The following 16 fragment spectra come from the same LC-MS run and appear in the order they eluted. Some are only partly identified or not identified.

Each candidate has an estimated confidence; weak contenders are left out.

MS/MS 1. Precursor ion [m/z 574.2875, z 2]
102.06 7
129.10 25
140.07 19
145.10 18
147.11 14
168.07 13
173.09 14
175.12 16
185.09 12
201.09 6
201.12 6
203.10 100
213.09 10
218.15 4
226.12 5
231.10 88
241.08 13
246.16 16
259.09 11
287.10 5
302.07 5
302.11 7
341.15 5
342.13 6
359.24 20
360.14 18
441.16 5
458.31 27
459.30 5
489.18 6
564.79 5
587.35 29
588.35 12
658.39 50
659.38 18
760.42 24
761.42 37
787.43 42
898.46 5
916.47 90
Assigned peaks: 175.12 (y1), 246.16 (y2), 359.24 (y3), 458.31 (y4), 587.35 (y5), 658.39 (y6), 787.43 (y7), 916.47 (y8), 231.10 (b2), 360.14 (b3), 489.18 (b4), 898.46 (y8-H2O), 213.09 (b2-H2O), 342.13 (b3-H2O), 203.10 (a2), 173.09 (int. EA-CO), 201.09 (int. EA), 241.08 (int. EE-H2O), 259.09 (int. EE), 102.06 (E immonium)
Match: TEEEAEVIAR with an M+1 precursor (confident)

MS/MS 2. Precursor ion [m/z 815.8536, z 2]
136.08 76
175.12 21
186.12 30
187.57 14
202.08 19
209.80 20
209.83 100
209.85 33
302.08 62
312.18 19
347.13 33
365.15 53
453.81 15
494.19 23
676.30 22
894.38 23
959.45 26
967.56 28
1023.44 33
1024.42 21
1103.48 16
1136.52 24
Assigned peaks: 175.12 (y1), 312.18 (y2), 676.30 (y5), 894.38 (y7), 1023.44 (y8), 1136.52 (y9), 202.08 (b2), 365.15 (b3), 494.19 (b4), 347.13 (b3-H2O), 136.08 (Y immonium)
Match: NSYELEAM(ox)SNYHR with an M+1 precursor (confident)

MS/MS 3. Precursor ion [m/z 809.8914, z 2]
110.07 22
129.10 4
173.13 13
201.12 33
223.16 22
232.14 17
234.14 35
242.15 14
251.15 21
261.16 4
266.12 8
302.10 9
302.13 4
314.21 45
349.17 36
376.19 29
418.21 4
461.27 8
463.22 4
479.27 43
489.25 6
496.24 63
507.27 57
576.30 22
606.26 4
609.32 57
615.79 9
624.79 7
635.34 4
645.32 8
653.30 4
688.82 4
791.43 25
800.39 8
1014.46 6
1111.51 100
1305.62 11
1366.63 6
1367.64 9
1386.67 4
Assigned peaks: 232.14 (y2), 418.21 (y4), 489.25 (y5), 1014.46 (y9), 1111.51 (y10), 624.79 (y11++), 1305.62 (y12), 653.30 (y12++), 688.82 (y13++), 242.15 (b3), 507.27 (b6), 615.79 (y11-H2O++), 479.27 (a6), 800.39 (p-H2O++), 266.12 (int. AGH), 110.07 (H immonium)
Match: GALAGHPFQYSAGEGR with an M+1 precursor (confident)

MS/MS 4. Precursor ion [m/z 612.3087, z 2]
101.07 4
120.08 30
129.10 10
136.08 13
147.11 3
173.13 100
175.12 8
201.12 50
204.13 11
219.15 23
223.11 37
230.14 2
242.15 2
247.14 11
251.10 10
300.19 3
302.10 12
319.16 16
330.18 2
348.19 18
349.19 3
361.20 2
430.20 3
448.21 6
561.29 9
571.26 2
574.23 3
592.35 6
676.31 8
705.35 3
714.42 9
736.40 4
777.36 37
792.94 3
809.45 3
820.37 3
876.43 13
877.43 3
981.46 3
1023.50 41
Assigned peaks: 147.11 (y1), 204.13 (y2), 319.16 (y3), 448.21 (y4), 561.29 (y5), 676.31 (y6), 777.36 (y7), 876.43 (y8), 1023.50 (y9), 201.12 (b2), 348.19 (b3), 129.10 (y1-H2O), 430.20 (y4-H2O), 330.18 (b3-H2O), 173.13 (a2), 219.15 (int. VF-CO), 247.14 (int. VF), 120.08 (F immonium)
Match: TVFVTDLEN(deam)GK (confident)

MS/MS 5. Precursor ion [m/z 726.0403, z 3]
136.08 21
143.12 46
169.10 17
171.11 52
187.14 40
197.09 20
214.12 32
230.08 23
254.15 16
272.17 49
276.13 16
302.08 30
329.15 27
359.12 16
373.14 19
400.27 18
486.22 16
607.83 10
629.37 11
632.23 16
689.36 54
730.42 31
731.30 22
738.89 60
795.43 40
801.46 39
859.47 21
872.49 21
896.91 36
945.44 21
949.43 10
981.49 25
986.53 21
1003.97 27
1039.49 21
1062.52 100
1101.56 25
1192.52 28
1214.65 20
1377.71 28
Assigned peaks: 272.17 (y2), 400.27 (y3), 629.37 (y5), 730.42 (y6), 801.46 (y7), 872.49 (y8), 986.53 (y9), 1101.56 (y10), 1214.65 (y11), 607.83 (y11++), 1377.71 (y12), 689.36 (y12++), 738.89 (y13++), 795.43 (y14++), 859.47 (y15++), 981.49 (y17++), 214.12 (b2), 329.15 (b3), 197.09 (b2-NH3), 230.08 (int. ND), 359.12 (int. NDE), 373.14 (int. DEQ), 486.22 (int. DEQL), 136.08 (Y immonium)
Match: VNDEQLVYLDNAATTQKPR with an M+1 precursor (confident)

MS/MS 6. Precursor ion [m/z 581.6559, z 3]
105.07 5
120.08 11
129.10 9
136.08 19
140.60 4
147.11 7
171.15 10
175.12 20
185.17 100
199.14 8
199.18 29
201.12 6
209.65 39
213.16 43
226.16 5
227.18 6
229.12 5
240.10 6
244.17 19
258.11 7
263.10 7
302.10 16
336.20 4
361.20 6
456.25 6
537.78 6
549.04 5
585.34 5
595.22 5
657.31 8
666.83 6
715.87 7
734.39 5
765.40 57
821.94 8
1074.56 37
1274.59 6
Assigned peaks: 175.12 (y1), 734.39 (y6), 1074.56 (y9), 537.78 (y9++), 715.87 (y12++), 765.40 (y13++), 821.94 (y14++), 213.16 (b2), 185.17 (a2), 171.15 (int. VV-CO), 199.14 (int. VV), 201.12 (int. SL), 226.16 (int. PK), 229.12 (int. VE), 240.10 (int. EQ-H2O), 258.11 (int. EQ)
Match: VIVVEQPKDVMSLER with an M+1 precursor (probable)

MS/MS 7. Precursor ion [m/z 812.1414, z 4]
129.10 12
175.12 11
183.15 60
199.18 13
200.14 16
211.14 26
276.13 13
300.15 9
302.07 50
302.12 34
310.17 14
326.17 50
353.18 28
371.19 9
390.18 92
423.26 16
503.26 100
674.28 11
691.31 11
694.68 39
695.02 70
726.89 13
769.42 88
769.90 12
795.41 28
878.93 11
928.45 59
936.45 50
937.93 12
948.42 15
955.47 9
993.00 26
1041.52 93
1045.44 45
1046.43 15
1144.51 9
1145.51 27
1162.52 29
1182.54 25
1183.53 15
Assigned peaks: 175.12 (y1), 928.45 (y8), 769.90 (y14++), 878.93 (y16++), 936.45 (y17++), 993.00 (y18++), 1041.52 (y19++), 694.68 (y19+++), 691.31 (b6), 1162.52 (b12), 674.28 (b6-NH3), 1045.44 (b11-H2O), 1046.43 (b11-NH3), 1144.51 (b12-H2O), 326.17 (int. PID), 695.02 (y19+++ 13C), 1145.51 (b12-H2O 13C)
Match: YGDQNIGNGGSVPIDMSSPNIAKPMSMGHLR with an M+2 precursor (probable)

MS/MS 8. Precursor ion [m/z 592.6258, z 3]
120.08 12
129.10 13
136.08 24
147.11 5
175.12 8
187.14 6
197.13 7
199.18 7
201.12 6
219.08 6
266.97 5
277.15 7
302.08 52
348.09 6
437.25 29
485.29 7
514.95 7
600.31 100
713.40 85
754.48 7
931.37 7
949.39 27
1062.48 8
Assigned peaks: 175.12 (y1), 437.25 (y3), 600.31 (y4), 713.40 (y5), 219.08 (b2), 949.39 (b9), 1062.48 (b10), 931.37 (b9-H2O), 201.12 (int. SI), 277.15 (int. IY), 136.08 (Y immonium)
Match: M(ox)AGDKIDDSIIYYVR with an M+1 precursor (probable)

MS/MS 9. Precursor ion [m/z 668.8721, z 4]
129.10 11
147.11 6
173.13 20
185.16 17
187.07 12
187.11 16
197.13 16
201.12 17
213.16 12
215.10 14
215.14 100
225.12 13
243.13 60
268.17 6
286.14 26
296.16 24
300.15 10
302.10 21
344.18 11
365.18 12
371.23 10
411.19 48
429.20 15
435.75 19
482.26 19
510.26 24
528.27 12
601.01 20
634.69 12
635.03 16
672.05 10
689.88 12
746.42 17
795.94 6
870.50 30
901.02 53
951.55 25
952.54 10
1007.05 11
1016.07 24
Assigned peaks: 147.11 (y1), 870.50 (y7), 435.75 (y7++), 689.88 (y13++), 746.42 (y14++), 795.94 (y15++), 901.02 (y17++), 601.01 (y17+++), 951.55 (y18++), 634.69 (y18+++), 1016.07 (y19++), 243.13 (b2), 429.20 (b4), 528.27 (b5), 129.10 (y1-H2O), 371.23 (y3-NH3), 1007.05 (y19-H2O++), 225.12 (b2-H2O), 296.16 (b3-H2O), 411.19 (b4-H2O), 510.26 (b5-H2O), 215.14 (a2), 185.16 (int. VI-CO), 187.07 (int. AD), 187.11 (int. DV-CO), 213.16 (int. VI), 215.10 (int. DV), 268.17 (int. GIP), 286.14 (int. ADV), 300.15 (int. LAD), 344.18 (int. IET), 635.03 (y18+++ 13C)
Match: ELADVIETPLVLHGGSGIPKEQIQK with an M+1 precursor (probable)

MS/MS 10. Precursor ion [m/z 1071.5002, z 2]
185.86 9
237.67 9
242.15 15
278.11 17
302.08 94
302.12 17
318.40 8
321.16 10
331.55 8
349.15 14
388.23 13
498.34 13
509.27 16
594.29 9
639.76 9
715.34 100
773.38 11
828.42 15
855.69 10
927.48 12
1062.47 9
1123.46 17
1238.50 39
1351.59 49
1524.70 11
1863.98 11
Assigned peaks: 388.23 (y4), 715.34 (y7), 828.42 (y8), 927.48 (y9), 1062.47 (p-NH3++)
Match: TEADAEGYETFVIPDDVGGR with an M+1 precursor (probable)

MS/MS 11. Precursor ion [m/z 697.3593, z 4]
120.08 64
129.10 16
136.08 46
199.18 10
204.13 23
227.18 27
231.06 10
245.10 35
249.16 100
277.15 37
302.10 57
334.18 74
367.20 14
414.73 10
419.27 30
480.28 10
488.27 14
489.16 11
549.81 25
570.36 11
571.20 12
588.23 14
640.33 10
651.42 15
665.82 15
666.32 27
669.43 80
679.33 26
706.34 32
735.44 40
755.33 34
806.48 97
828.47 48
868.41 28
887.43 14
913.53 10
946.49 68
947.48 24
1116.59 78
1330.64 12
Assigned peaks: 755.33 (y7), 868.41 (y8), 1330.64 (y12), 665.82 (y12++), 887.43 (y16++), 706.34 (y19+++), 570.36 (b5), 669.43 (b6), 913.53 (b8), 651.42 (b6-H2O), 136.08 (Y immonium), 666.32 (y12++ 13C)
Match: KNLITVPM(ox)VNDTLPHEVLGEYSGSR with an M+1 precursor (probable)

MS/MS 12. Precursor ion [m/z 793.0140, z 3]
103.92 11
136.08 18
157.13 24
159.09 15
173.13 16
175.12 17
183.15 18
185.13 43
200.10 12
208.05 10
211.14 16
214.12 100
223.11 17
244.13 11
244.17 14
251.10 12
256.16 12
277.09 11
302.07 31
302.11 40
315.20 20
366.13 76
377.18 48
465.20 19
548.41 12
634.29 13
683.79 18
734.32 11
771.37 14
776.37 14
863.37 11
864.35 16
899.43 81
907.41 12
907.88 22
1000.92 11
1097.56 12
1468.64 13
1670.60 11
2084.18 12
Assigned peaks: 175.12 (y1), 683.79 (y12++), 907.88 (y16++), 1000.92 (y17++), 214.12 (b2), 377.18 (b3), 863.37 (b15-H2O++), 465.20 (int. Q(deam)FTS), 136.08 (Y immonium), 159.09 (W immonium)
Match: VNYWAQ(deam)FTSSGC(cam)GFHDASWR (possible) or VNYWAQFTSSGC(cam)GFHDASWR with an M+1 precursor (unlikely)

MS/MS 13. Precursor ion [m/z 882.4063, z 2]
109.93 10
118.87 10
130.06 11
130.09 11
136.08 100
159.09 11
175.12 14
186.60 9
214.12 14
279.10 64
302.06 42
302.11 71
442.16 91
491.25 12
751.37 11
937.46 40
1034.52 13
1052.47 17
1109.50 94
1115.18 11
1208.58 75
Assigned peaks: 175.12 (y1), 751.37 (y6), 937.46 (y7), 1052.47 (y8), 1109.50 (y9), 1208.58 (y10), 279.10 (b2), 442.16 (b3), 491.25 (int. DYIV), 136.08 (Y immonium), 159.09 (W immonium)
Match: YDYIVGDWGYDQLR with an M+1 precursor (confident)

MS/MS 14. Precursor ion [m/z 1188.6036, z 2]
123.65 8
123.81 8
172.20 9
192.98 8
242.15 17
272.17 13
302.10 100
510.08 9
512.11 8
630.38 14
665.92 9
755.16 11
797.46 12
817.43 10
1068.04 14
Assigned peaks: 630.38 (y6), 242.15 (b2), 797.46 (b7)
Match: LQMPTLITYGEHETMPLTTAK with an M+1 precursor (possible)

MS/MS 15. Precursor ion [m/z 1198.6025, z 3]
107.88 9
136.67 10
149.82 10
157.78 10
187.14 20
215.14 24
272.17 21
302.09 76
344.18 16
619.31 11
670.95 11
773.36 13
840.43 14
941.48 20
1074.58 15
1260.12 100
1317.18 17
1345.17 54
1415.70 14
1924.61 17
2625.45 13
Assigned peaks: 272.17 (y2), 941.48 (y8), 1415.70 (y13), 1260.12 (y24++), 1345.17 (y26++), 215.14 (b2), 344.18 (b3), 619.31 (b5), 773.36 (b7-NH3), 187.14 (a2)
Match: TLEFQNGIGLPSSTLQNAAAYAAFANGGTYYKPR with an M+2 precursor (possible) or TLEFQN(deam)GIGLPSSTLQNAAAYAAFANGGTYYKPR with an M+1 precursor (unlikely)

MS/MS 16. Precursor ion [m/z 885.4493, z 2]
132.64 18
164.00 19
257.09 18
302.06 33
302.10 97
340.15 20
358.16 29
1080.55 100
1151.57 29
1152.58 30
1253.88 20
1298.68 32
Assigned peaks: 1080.55 (y8), 1151.57 (y9), 1298.68 (y10), 358.16 (b3), 340.15 (b3-H2O), 1152.58 (y9 13C)
Match: EIDLFAPIYEQFQR with an M+1 precursor (probable)

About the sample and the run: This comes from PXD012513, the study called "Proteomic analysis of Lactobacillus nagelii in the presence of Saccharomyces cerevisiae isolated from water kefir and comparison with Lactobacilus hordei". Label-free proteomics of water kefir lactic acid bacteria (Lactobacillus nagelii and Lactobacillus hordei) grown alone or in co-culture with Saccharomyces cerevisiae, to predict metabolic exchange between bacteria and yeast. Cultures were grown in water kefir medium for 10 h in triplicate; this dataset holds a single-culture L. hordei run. Proteins were subjected to digestion with trypsin. Instrument: Q Exactive HF (fragmentation by HCD).